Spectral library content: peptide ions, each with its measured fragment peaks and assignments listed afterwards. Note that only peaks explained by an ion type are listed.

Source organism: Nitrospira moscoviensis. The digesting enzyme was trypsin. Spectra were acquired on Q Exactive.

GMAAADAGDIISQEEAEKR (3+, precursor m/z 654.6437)
161.073  75 = a2, 175.118  62 = y1, 189.068  87 = b2, 244.091  19 = internal-DAG, 258.106  15 = internal-AAD, 260.105  49 = b3, 303.210  28 = y2, 329.143  15 = internal-AAAD, 329.179  9 = internal-ISQ, 331.143  10 = b4
357.173  11 = internal-AGDI, 359.117  30 = internal-DAGD, 503.295  14 = y4, 545.276  13 = y9++, 632.331  17 = y5, 761.378  19 = y6, 780.876  12 = y14++, 816.400  13 = y15++, 889.430  21 = y7, 959.433  11 = y8-NH3
976.464  100 = y8, 1089.546  56 = y9, 1202.625  15 = y10, 1374.671  16 = y12
P(correct): 99%

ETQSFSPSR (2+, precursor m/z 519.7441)
74.060  19 = imm(T), 84.045  40 = imm(E-H2O), 101.071  83 = imm(Q), 102.055  15 = a1, 120.080  62 = imm(F), 175.118  35 = y1, 203.101  18 = a2, 213.086  33 = b2-H2O, 341.144  16 = b3-H2O, 342.176  22 = y3-NH3
359.202  71 = y3, 395.694  30 = y7-H2O++, 428.174  12 = b4-H2O, 446.234  97 = y4, 593.301  56 = y5, 680.332  100 = y6, 791.365  15 = y7-NH3, 808.391  26 = y7
P(correct): 99%

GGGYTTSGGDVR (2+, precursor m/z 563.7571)
87.055  2 = a2, 115.050  6 = b2, 136.075  100 = imm(Y), 158.092  3 = y1-NH3, 172.071  13 = b3, 175.118  16 = y1, 185.091  6 = internal-TT-H2O, 193.096  22 = internal-GY-CO, 203.101  2 = internal-TT, 221.090  4 = internal-GY
230.077  3 = internal-GGD, 237.121  4 = internal-YT-CO, 247.107  2 = internal-YT-H2O, 257.159  5 = y2-NH3, 265.117  4 = internal-YT, 274.186  95 = y2, 303.131  1 = internal-TSGG, 304.127  3 = internal-GYT-H2O, 307.138  27 = a4, 317.106  2 = internal-SGGD
322.138  3 = internal-GYT, 335.132  3 = b4, 388.181  2 = y8-NH3++, 408.187  4 = a5, 418.167  3 = b5-H2O, 436.179  4 = b5, 503.254  15 = y5, 519.215  2 = b6-H2O, 572.275  2 = y6-H2O, 573.263  2 = y6-NH3
590.286  31 = y6, 673.321  2 = y7-H2O, 691.333  37 = y7, 774.368  3 = y8-H2O, 775.353  1 = y8-NH3, 792.380  43 = y8
P(correct): 99%

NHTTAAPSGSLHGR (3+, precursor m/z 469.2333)
110.071  71 = imm(H), 145.097  21 = internal-TA-CO, 157.096  19 = internal-PS-CO, 173.092  18 = internal-TA, 175.118  40 = y1, 185.091  22 = internal-PS, 185.103  26 = y3++, 232.139  33 = y2, 235.081  64 = b2-NH3, 252.108  89 = b2
256.127  21 = internal-APS, 352.171  13 = y3-NH3, 353.155  15 = b3, 369.197  56 = y3, 405.712  47 = y8++, 436.191  15 = b4-H2O, 482.287  20 = y4, 507.230  35 = b5-H2O, 525.241  29 = b5, 569.314  23 = y5
578.261  23 = b6-H2O, 579.252  15 = b6-NH3, 596.276  38 = b6, 626.334  71 = y6, 713.366  100 = y7, 792.402  12 = y8-H2O, 810.417  68 = y8
P(correct): 99%

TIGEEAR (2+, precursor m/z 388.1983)
74.060  10 = a1, 84.044  3 = imm(E-H2O), 86.096  20 = imm(L/I), 112.086  5 = imm(R-NH3), 143.117  6 = internal-IG-CO, 157.107  2 = y1-H2O, 158.091  7 = y1-NH3, 159.075  3 = internal-GE-CO, 171.112  2 = internal-IG, 175.118  100 = y1
187.070  4 = internal-GE, 187.143  59 = a2, 215.137  5 = b2, 229.128  2 = y2-NH3, 246.155  10 = y2, 316.111  2 = internal-GEE, 375.195  2 = y3, 561.259  21 = y5
P(correct): 85%

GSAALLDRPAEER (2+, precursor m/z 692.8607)
112.087  16 = imm(R-NH3), 175.118  100 = y1, 198.087  32 = b3-H2O, 216.098  15 = b3, 259.141  12 = a4, 269.125  15 = b4-H2O, 287.136  44 = b4, 304.160  99 = y2, 379.198  82 = y6++, 400.219  29 = b5
601.291  30 = y5, 683.850  22 = p-H2O++, 740.368  16 = y6-NH3, 968.474  27 = y8-NH3, 1081.553  56 = b11, 1210.600  18 = b12
P(correct): 99%